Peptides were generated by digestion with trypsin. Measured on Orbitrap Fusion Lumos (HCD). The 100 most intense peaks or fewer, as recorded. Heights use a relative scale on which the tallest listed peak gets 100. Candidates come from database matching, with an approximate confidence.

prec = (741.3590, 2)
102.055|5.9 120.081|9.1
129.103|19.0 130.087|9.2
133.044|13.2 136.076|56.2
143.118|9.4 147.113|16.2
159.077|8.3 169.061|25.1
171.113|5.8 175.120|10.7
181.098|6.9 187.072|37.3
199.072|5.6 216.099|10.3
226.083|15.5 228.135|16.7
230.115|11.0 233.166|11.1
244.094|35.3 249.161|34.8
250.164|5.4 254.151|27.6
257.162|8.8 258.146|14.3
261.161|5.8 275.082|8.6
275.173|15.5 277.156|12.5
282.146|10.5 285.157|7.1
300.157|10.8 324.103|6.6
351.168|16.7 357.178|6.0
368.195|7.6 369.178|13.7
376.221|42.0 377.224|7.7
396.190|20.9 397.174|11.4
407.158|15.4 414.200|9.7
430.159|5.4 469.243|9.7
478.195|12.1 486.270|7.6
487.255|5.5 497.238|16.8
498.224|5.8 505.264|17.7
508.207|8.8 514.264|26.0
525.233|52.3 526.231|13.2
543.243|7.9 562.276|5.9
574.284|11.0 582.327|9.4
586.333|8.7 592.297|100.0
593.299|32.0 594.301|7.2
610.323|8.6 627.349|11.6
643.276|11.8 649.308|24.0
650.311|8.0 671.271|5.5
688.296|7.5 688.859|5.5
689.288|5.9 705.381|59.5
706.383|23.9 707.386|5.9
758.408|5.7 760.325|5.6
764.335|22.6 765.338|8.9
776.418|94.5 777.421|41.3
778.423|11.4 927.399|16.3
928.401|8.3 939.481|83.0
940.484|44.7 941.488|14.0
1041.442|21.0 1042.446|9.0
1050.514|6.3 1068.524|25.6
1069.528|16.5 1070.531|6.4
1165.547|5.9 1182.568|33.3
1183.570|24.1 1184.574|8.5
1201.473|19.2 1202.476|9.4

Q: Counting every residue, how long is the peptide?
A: Number of residues: 13.

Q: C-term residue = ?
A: Lysine, i.e. K.

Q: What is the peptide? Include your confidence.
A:
1) EGINEYAISETQK 0.99

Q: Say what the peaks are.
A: 102.06 = a1; 129.10 = y1-H2O; 130.09 = y1-NH3; 136.08 = Y immonium; 143.12 = internal-GI-CO; 147.11 = y1; 159.08 = a2; 169.06 = b2-H2O; 171.11 = internal-GI; 187.07 = b2; 216.10 = internal-NE-CO; 226.08 = internal-NE-H2O; 228.14 = internal-IN; 230.12 = internal-TQ; 244.09 = internal-NE; 257.16 = y2-H2O; 258.15 = y2-NH3; 275.17 = y2; 282.15 = b3-H2O; 285.16 = internal-GIN; 300.16 = b3; 357.18 = internal-INE; 376.22 = y3; 377.22 = y3 M+1; 396.19 = b4-H2O; 397.17 = b4-NH3; 407.16 = internal-NEY; 414.20 = b4; 478.20 = internal-NEYA; 487.26 = y4-H2O; 505.26 = y4; 525.23 = b5-H2O; 526.23 = b5-H2O M+1; 543.24 = b5; 574.28 = y5-H2O; 592.30 = y5; 593.30 = y5 M+1; 594.30 = y5 M+2; 688.30 = b6-H2O; 705.38 = y6; 706.38 = y6 M+1; 707.39 = y6 M+2; 758.41 = y7-H2O; 760.33 = b7-NH3; 776.42 = y7; 777.42 = y7 M+1; 778.42 = y7 M+2; 939.48 = y8; 940.48 = y8 M+1; 941.49 = y8 M+2; 1050.51 = y9-H2O; 1068.52 = y9; 1069.53 = y9 M+1; 1070.53 = y9 M+2; 1165.55 = y10-NH3; 1182.57 = y10; 1183.57 = y10 M+1; 1184.57 = y10 M+2

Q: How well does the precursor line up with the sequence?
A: The theoretical m/z is 741.3596, which gives an error of -0.7 ppm.

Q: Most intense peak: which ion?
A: The peak at m/z 592.297 is y5: the last 5 residues (SETQK), charge 1+.

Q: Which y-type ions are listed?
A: y1, y2, y3, y4, y5, y6, y7, y8, y9 and y10.

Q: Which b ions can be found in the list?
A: b2, b3, b4 and b5.